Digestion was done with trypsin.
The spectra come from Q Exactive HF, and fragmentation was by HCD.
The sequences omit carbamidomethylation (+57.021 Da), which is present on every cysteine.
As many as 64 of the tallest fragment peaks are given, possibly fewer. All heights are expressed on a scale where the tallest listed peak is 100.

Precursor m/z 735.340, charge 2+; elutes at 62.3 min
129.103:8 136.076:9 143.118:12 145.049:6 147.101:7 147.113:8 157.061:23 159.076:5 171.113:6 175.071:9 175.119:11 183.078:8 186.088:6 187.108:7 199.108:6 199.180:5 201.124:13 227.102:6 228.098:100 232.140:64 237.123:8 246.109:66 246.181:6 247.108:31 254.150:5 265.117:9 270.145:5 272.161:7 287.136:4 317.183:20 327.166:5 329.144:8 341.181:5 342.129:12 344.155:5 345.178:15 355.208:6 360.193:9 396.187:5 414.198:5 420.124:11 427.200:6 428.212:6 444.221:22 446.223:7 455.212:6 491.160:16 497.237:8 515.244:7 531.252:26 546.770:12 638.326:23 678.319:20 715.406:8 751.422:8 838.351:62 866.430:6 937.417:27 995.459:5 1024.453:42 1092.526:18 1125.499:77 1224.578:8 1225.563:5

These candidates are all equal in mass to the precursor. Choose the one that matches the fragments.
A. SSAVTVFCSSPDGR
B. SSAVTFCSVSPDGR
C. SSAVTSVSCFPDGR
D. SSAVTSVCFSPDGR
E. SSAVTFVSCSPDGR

The peptide is SSAVTSVCFSPDGR (D). Per candidate, the matched b and y ions number 11 for A, 11 for B, 12 for C, 14 for D and 11 for E.

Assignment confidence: firm
What each peak is: 143.118 internal-AV-CO | 157.061 b2-H2O | 159.076 internal-SA | 171.113 internal-AV | 175.071 b2 | 175.119 y1 | 187.108 internal-SV | 201.124 internal-VT | 228.098 b3-H2O | 232.140 y2 | 246.109 b3 | 254.150 internal-AVT-H2O | 272.161 internal-AVT | 317.183 a4 | 327.166 b4-H2O | 345.178 b4 | 428.212 b5-H2O | 444.221 y4 | 446.223 b5 | 515.244 b6-H2O | 531.252 y5 | 678.319 y6 | 838.351 y7 | 937.417 y8 | 1024.453 y9 | 1125.499 y10 | 1224.578 y11